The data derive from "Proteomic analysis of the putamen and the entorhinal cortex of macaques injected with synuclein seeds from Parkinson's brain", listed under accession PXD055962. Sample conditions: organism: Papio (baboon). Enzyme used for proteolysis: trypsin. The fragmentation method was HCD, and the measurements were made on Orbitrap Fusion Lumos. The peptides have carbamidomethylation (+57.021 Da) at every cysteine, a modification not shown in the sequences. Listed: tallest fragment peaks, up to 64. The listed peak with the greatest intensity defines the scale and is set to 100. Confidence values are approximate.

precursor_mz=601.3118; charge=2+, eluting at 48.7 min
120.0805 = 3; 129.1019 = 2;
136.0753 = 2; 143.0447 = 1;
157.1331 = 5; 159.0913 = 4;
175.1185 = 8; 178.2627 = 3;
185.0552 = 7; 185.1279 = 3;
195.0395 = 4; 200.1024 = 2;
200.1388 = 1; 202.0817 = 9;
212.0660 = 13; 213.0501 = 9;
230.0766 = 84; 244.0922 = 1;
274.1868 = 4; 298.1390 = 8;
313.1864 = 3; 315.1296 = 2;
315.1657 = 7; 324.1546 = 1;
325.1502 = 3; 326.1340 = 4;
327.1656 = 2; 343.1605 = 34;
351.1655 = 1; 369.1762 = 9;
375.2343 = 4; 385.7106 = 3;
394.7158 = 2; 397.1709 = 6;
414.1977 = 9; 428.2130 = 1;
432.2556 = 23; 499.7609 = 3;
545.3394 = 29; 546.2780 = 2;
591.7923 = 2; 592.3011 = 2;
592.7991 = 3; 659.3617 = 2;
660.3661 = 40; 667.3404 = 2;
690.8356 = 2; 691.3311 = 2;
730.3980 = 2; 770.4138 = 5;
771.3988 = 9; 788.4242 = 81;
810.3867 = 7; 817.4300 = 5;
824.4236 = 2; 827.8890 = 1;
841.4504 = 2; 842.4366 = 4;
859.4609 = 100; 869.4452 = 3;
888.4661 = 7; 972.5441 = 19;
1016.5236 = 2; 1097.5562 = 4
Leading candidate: DNLAQDLGTVR
Conf.: very strong
Mods: none
Elemental formula: C49H84N16O19
Calculated mass: 1200.6099 Da
Precursor error: -0.7 ppm
Share of listed intensity explained: 83%
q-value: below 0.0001
From protein: Glial fibrillary acidic protein (GFAP, A0A2I3NFW1)
Position in protein: 142-152
Peak assignments: 175.1185: y1+ | 200.1024: int. AQ | 202.0817: a2+ | 212.0660: b2-H2O+ | 213.0501: b2-NH3+ | 230.0766: b2+ | 244.0922: int. QD | 274.1868: y2+ | 315.1296: int. AQD | 315.1657: a3+ | 325.1502: b3-H2O+ | 326.1340: b3-NH3+ | 343.1605: b3+ | 375.2343: y3+ | 385.7106: y7-H2O++ | 394.7158: y7++ | 397.1709: b4-NH3+ | 414.1977: b4+ | 428.2130: int. LAQD | 432.2556: y4+ | 545.3394: y5+ | 592.3011: prec-H2O++ | 592.7991: prec-NH3++ | 660.3661: y6+ | 770.4138: y7-H2O+ | 771.3988: y7-NH3+ | 788.4242: y7+ | 841.4504: y8-H2O+ | 842.4366: y8-NH3+ | 859.4609: y8+ | 972.5441: y9+
Apparently also in the isolation window: ALQASALNAWR, charge 2, m/z 600.83; its peaks: 185.1279: b2+ | 313.1864: b3+ | 546.2780: y4+ | 659.3617: y5+ | 730.3980: y6+ | 817.4300: y7+ | 888.4661: y8+ | 1016.5236: y9+